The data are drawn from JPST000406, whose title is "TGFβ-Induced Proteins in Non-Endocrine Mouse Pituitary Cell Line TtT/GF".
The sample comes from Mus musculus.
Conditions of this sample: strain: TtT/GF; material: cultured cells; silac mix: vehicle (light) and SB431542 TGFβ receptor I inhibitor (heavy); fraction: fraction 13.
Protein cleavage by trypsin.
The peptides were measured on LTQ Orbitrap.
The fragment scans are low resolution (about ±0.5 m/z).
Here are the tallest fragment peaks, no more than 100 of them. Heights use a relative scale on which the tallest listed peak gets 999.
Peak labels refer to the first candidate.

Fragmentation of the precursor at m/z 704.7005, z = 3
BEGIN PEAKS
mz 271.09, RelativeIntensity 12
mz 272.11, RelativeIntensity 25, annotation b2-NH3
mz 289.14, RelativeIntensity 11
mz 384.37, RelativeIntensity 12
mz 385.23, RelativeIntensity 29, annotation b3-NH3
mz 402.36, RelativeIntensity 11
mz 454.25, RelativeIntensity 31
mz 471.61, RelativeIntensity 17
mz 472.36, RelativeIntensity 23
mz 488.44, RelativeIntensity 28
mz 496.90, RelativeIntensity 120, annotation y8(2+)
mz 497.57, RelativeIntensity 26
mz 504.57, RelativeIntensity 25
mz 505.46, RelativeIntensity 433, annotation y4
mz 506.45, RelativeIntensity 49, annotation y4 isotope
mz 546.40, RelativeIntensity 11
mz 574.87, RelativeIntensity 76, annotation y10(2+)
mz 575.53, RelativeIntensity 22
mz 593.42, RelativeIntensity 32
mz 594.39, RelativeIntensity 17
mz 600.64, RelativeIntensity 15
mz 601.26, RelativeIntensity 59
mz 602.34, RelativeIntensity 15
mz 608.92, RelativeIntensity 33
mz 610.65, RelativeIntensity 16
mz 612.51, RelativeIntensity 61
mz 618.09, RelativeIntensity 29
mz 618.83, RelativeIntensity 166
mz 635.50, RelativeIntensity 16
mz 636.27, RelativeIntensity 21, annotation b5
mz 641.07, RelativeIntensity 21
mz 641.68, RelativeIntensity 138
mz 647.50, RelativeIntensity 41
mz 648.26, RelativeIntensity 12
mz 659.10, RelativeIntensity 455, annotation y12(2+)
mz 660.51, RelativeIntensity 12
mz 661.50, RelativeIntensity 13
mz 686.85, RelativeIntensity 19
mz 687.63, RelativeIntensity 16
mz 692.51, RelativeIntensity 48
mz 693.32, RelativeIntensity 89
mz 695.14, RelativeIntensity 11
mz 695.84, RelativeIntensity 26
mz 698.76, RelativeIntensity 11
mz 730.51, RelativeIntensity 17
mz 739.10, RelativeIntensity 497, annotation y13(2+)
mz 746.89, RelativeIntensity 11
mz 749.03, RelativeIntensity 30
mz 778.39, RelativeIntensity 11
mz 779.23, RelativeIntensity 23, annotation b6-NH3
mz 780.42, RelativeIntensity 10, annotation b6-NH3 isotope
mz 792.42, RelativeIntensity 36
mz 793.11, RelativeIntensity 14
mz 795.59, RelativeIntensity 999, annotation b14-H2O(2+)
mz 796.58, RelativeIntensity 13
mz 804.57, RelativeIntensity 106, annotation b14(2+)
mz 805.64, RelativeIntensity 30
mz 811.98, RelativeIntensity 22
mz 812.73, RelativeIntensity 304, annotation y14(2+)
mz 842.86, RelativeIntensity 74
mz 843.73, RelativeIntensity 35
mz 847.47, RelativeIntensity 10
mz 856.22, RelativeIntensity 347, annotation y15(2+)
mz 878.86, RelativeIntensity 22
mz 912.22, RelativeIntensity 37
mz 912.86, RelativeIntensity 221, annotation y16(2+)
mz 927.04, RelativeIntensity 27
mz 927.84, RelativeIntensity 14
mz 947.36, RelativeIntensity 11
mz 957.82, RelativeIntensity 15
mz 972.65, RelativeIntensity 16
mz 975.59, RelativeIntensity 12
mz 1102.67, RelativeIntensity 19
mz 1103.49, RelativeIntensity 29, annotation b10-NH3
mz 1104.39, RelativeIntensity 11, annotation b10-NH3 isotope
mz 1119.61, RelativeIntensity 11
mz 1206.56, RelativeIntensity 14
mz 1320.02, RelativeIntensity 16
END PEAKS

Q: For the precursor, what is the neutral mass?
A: It comes to 2111.080 Da, via (m/z − 1.00728) × 3.

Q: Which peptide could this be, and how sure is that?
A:
  QC[Carbamidomethyl]LSFC[Carbamidomethyl]PAGVPIR[Label:13C(6)]DPNIR[Label:13C(6)], probability 99%

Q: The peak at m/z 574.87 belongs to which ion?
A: The signal at m/z 574.87 is annotated y10(2+): the last 10 residues (GVPIRDPNIR), charge 2+.

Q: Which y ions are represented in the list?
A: y4, y8, y10, y12, y13, y14, y15 and y16.